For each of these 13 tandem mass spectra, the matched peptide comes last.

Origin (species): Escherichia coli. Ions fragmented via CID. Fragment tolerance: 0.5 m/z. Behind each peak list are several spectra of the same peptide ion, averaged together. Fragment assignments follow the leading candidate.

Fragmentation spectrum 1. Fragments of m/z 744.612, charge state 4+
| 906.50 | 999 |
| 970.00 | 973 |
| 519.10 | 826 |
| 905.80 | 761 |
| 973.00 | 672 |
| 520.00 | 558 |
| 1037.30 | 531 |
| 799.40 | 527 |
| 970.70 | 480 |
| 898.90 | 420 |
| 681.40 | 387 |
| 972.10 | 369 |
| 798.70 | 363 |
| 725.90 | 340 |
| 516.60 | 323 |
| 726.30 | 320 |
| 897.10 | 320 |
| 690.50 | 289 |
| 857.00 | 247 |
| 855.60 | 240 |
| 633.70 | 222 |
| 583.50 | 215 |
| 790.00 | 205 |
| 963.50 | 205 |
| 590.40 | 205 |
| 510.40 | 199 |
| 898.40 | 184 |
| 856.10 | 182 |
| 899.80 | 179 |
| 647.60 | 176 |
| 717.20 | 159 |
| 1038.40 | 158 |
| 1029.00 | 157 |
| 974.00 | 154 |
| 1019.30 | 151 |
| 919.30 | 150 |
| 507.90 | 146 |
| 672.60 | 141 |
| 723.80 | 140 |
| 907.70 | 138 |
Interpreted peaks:
1037.30: y9
583.50: y10++
798.70: y14++
855.60: y15++
898.90: y16++
1029.00: y18++
919.30: b10
590.40: b12++
690.50: b14++
725.90: b15++
905.80: b18++
970.00: b19++
1038.40: y9 13C
Assignment: HLSPDGSGPALFSLANM[+15.9949]VKPGTFDPEM[+15.9949]K
Certainty: probable, 90%
Bonds covered: 7 of 27

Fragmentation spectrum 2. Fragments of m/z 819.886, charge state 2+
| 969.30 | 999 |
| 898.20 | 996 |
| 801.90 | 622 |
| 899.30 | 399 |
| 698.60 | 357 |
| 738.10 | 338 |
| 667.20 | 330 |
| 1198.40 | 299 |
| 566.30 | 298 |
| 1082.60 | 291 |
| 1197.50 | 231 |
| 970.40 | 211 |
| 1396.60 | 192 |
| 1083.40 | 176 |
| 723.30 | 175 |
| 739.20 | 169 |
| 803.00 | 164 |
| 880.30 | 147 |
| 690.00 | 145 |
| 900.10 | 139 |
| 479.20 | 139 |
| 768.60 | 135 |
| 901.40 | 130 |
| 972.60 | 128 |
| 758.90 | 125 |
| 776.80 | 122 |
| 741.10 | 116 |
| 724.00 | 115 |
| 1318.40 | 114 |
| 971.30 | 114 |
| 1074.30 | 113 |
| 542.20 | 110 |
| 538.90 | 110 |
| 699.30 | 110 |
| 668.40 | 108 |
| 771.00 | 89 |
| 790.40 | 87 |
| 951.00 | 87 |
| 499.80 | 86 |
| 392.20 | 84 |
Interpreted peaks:
392.20: y4
479.20: y5
566.30: y6
667.20: y7
738.10: y8
898.20: y9
969.30: y10
1082.60: y11
1197.50: y12
1396.60: y14
698.60: y14++
741.10: b7
901.40: b8
972.60: b9
1318.40: b13
880.30: y9-H2O
723.30: b7-H2O
739.20: y8 13C
899.30: y9 13C
970.40: y10 13C
1083.40: y11 13C
Assignment: LEAQDLAC[+57.0215]ATSSASSK
Certainty: secure, 99%
Bonds covered: 11 of 15

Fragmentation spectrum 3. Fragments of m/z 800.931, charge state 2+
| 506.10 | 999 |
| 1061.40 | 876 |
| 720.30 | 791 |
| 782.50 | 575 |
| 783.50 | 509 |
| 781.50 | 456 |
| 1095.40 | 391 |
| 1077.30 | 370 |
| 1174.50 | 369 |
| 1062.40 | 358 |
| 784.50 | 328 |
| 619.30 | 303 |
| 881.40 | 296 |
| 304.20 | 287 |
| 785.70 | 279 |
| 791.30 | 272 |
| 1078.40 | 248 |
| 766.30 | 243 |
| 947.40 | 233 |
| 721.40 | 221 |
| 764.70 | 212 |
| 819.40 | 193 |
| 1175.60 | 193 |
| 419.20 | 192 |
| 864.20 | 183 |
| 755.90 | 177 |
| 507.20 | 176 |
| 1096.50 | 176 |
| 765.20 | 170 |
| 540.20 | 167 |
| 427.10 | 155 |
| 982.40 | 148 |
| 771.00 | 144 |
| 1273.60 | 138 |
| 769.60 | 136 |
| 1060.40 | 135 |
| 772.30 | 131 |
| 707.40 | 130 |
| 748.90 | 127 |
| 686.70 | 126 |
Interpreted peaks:
304.20: y2
419.20: y3
506.10: y4
619.30: y5
720.30: y6
819.40: y7
947.40: y8
1061.40: y9
1174.50: y10
1273.60: y11
686.70: y12++
427.10: b4
540.20: b5
782.50: b7
881.40: b8
982.40: b9
1095.40: b10
507.20: y4 13C
721.40: y6 13C
1062.40: y9 13C
1096.50: b10 13C
1175.60: y10 13C
Assignment: IDVVINQVTISDER
Certainty: secure, 99%
Bonds covered: 11 of 13

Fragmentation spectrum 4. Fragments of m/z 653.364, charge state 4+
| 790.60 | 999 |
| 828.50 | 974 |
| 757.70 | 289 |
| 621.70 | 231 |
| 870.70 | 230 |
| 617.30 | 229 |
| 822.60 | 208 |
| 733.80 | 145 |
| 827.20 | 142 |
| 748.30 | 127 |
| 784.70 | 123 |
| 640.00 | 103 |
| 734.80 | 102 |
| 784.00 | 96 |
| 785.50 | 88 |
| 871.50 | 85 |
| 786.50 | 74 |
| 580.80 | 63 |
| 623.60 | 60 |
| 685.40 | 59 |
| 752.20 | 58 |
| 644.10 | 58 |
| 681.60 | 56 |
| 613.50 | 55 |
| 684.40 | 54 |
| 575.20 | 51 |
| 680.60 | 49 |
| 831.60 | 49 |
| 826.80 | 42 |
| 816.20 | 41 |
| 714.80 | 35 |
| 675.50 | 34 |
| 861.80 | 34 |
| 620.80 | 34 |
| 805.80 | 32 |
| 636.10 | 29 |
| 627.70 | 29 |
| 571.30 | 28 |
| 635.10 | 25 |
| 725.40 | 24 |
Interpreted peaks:
733.80: y13++
827.20: y15++
870.70: y16++
757.70: y21+++
790.60: y22+++
828.50: y23+++
571.30: b5
Assignment: KIVTEGDKSSVVNNPTGRKRPAEK
Certainty: secure, 99%
Bonds covered: 7 of 23

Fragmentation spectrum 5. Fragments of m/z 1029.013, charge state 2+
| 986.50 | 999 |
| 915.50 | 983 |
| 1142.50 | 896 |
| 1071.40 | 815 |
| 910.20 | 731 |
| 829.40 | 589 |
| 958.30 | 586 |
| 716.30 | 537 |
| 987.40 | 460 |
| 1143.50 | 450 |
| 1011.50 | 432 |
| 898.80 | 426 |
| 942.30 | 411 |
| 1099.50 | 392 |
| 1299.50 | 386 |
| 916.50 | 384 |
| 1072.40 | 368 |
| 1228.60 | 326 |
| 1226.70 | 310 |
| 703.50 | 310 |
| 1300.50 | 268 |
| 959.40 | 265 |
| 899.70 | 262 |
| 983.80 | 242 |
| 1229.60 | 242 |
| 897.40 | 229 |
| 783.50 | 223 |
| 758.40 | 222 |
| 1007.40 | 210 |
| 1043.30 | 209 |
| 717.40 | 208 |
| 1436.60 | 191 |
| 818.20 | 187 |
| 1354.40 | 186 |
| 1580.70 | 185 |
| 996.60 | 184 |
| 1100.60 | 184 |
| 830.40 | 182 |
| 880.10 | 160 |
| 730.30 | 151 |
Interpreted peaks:
703.50: y6
818.20: y7
915.50: y8
986.50: y9
1099.50: y10
1228.60: y11
1299.50: y12
1436.60: y13
783.50: y14++
898.80: y16++
758.40: b6
829.40: b7
958.30: b8
1071.40: b9
1142.50: b10
1354.40: b12
1580.70: b14
897.40: y8-H2O
730.30: a6
830.40: b7 13C
916.50: y8 13C
959.40: b8 13C
987.40: y9 13C
1072.40: b9 13C
1100.60: y10 13C
1143.50: b10 13C
1229.60: y11 13C
1300.50: y12 13C
Assignment: LFAC[+57.0215]EHAEIAPDILC[+57.0215]LGK
Certainty: secure, 99%
Bonds covered: 11 of 17

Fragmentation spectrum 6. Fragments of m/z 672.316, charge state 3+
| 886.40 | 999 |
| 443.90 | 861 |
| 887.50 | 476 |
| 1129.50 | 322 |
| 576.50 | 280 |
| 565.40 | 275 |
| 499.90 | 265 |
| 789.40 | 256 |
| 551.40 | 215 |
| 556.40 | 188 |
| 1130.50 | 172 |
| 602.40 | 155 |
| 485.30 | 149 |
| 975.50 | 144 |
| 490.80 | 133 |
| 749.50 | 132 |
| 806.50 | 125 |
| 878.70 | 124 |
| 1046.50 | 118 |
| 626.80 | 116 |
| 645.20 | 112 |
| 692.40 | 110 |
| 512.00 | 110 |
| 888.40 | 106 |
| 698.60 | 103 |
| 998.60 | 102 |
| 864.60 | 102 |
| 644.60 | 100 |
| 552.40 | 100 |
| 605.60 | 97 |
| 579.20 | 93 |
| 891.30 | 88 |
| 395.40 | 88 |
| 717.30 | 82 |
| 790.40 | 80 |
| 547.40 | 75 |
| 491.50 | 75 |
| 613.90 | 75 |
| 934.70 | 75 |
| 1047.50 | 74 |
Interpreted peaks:
692.40: y5
789.40: y6
395.40: y6++
886.40: y7
443.90: y7++
1129.50: b10
565.40: b10++
613.90: b11++
491.50: y8-H2O++
556.40: b10-H2O++
790.40: y6 13C
887.50: y7 13C
1130.50: b10 13C
Assignment: MPYAHDISTLPPWDESR
Certainty: probable, 90%
Bonds covered: 3 of 16

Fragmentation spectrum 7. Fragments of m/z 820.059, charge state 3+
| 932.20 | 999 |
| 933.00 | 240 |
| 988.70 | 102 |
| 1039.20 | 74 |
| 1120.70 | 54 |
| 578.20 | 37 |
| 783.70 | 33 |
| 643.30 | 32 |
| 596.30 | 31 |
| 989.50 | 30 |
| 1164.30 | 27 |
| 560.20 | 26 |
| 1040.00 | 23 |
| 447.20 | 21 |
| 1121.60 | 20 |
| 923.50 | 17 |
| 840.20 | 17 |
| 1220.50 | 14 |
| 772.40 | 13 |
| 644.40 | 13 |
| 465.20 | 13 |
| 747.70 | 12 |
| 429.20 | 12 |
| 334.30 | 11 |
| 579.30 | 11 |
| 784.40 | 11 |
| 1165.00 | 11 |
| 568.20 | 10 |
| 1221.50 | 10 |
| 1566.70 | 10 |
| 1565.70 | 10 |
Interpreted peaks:
643.30: y5
772.40: y6
1565.70: y13
783.70: y13++
932.20: y16++
988.70: y17++
1039.20: y18++
1120.70: y19++
1164.30: y20++
596.30: b5
447.20: b8++
578.20: b5-H2O
579.30: b5-H2O 13C
644.40: y5 13C
1566.70: y13 13C
Assignment: MSYTLPSLPYAYDALEPHFDK
Certainty: probable, 90%
Bonds covered: 8 of 20

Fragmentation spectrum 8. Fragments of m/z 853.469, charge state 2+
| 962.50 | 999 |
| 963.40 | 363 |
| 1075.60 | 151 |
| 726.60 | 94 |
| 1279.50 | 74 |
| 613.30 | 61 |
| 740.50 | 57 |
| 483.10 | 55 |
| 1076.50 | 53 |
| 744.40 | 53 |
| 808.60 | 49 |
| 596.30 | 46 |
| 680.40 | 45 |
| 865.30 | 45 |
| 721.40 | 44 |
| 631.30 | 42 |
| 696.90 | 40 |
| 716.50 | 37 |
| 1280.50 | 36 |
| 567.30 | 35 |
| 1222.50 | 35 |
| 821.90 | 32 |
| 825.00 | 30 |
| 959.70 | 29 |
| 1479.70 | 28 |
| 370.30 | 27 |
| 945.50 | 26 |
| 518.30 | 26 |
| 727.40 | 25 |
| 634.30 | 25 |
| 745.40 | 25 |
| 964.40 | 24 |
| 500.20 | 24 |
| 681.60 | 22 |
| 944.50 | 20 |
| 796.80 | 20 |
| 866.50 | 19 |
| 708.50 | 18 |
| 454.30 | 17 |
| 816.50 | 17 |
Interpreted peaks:
634.30: y5
721.40: y6
865.30: y8
962.50: y9
1075.60: y10
1222.50: y11
1279.50: y12
696.90: y13++
1479.70: y14
740.50: y14++
796.80: y15++
631.30: b6
744.40: b7
944.50: y9-H2O
945.50: y9-NH3
613.30: b6-H2O
726.60: b7-H2O
716.50: a7
745.40: b7 13C
963.40: y9 13C
1076.50: y10 13C
1280.50: y12 13C
Assignment: LLSLGM[+15.9949]LPGSSFNVVR
Certainty: secure, 99%
Bonds covered: 10 of 15

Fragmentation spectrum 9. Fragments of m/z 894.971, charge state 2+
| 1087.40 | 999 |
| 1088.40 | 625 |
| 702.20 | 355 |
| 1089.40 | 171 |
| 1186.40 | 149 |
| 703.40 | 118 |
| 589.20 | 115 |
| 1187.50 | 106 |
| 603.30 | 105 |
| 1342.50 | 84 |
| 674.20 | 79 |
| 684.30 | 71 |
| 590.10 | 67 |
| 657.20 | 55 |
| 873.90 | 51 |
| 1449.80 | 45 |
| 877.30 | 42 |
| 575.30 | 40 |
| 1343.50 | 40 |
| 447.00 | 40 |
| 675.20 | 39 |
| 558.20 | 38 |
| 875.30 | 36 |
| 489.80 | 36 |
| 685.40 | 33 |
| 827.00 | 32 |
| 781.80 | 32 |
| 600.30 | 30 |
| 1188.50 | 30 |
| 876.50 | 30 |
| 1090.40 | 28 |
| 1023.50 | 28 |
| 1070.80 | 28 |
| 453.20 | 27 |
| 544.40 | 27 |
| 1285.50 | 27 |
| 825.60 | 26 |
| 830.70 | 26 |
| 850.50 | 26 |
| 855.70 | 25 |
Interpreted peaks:
1087.40: y9
1186.40: y10
1285.50: y11
1342.50: y12
447.00: b4
603.30: b6
702.20: b7
875.30: y7-H2O
684.30: b7-H2O
575.30: a6
674.20: a7
685.40: b7-H2O 13C
1088.40: y9 13C
1187.50: y10 13C
1343.50: y12 13C
Assignment: IGYIGVVPPQIM[+15.9949]GWDK
Certainty: probable, 90%
Bonds covered: 4 of 15

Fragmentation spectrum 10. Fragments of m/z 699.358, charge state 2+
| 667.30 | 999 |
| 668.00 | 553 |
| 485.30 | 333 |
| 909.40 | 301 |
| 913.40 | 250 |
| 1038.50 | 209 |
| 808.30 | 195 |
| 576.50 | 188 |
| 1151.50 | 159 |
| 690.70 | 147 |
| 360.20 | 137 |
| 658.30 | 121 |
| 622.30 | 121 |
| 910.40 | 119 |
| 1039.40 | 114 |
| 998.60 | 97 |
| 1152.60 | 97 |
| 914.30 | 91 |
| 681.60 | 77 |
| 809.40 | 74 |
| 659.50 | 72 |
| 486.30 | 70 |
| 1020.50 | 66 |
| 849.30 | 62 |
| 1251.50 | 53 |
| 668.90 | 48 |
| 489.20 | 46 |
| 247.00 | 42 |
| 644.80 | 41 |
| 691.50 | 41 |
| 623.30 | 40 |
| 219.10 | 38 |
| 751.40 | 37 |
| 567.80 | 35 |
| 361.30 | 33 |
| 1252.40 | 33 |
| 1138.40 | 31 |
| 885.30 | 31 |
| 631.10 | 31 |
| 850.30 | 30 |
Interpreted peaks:
485.30: y5
622.30: y6
751.40: y7
808.30: y8
909.40: y9
1038.50: y10
1151.50: y11
576.50: y11++
247.00: b2
360.20: b3
489.20: b4
913.40: b8
1138.40: b11
1251.50: b12
1020.50: y10-H2O
219.10: a2
885.30: a8
361.30: b3 13C
486.30: y5 13C
623.30: y6 13C
809.40: y8 13C
910.40: y9 13C
914.30: b8 13C
1039.40: y10 13C
1152.60: y11 13C
1252.40: b12 13C
Assignment: M[+15.9949]VLETGEHPGALK
Certainty: secure, 99%
Bonds covered: 9 of 12

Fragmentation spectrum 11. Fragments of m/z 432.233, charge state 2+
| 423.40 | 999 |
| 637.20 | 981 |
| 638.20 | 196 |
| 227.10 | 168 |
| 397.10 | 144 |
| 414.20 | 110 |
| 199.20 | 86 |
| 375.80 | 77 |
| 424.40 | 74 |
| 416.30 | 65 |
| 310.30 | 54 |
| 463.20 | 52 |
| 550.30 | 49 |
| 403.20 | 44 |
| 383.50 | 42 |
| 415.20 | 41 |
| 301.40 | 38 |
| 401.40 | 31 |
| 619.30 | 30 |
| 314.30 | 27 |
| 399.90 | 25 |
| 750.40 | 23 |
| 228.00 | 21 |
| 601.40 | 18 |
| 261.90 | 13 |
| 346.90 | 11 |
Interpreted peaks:
463.20: y4
550.30: y5
637.20: y6
750.40: y7
375.80: y7++
227.10: b2
314.30: b3
401.40: b4
619.30: y6-H2O
199.20: a2
423.40: prec-H2O++
638.20: y6 13C
Assignment: LLSSSNSR
Certainty: secure, 99%
Bonds covered: 4 of 7

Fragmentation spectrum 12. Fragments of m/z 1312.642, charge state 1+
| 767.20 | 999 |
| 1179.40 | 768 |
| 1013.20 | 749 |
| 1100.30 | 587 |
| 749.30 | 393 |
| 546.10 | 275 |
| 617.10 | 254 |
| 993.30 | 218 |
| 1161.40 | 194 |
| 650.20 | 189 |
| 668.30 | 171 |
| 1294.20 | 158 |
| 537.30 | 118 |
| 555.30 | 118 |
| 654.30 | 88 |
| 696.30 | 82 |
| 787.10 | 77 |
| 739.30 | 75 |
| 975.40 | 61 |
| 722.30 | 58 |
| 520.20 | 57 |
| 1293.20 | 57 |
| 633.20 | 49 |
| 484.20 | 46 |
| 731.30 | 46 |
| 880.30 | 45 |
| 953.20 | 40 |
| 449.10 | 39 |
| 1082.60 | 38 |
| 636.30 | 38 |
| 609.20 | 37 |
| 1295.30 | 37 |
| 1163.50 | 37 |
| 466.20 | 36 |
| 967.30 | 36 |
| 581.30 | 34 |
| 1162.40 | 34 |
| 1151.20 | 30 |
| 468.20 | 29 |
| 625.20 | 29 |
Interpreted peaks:
546.10: y4
617.10: y5
1013.20: y9
1100.30: y10
696.30: b7
767.20: b8
993.30: b10
1179.40: b11
749.30: b8-H2O
975.40: b10-H2O
1161.40: b11-H2O
668.30: a7
1162.40: b11-H2O 13C
Assignment: LVSPEGLAPEWD
Certainty: secure, 99%
Bonds covered: 6 of 11

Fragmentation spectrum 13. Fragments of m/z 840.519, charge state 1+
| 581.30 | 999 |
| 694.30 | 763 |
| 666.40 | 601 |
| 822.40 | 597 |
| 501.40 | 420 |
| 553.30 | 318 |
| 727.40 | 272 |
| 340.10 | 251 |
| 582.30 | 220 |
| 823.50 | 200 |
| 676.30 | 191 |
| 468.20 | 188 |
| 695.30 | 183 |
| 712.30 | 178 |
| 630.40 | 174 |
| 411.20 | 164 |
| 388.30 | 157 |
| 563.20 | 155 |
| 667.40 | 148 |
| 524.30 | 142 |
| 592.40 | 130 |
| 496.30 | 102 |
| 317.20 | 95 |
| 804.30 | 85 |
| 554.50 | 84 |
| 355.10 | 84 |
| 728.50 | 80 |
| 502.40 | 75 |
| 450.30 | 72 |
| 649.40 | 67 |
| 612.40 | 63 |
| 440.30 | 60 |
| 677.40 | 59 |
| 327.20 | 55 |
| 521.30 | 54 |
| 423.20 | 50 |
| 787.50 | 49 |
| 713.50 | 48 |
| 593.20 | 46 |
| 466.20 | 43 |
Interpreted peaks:
317.20: y3
388.30: y4
501.40: y5
630.40: y6
727.40: y7
340.10: b3
524.30: b5
581.30: b6
694.30: b7
676.30: b7-H2O
496.30: a5
553.30: a6
666.40: a7
822.40: prec-H2O
502.40: y5 13C
582.30: b6 13C
677.40: b7-H2O 13C
695.30: b7 13C
728.50: y7 13C
Assignment: IPELAGIK
Certainty: secure, 99%
Bonds covered: 7 of 7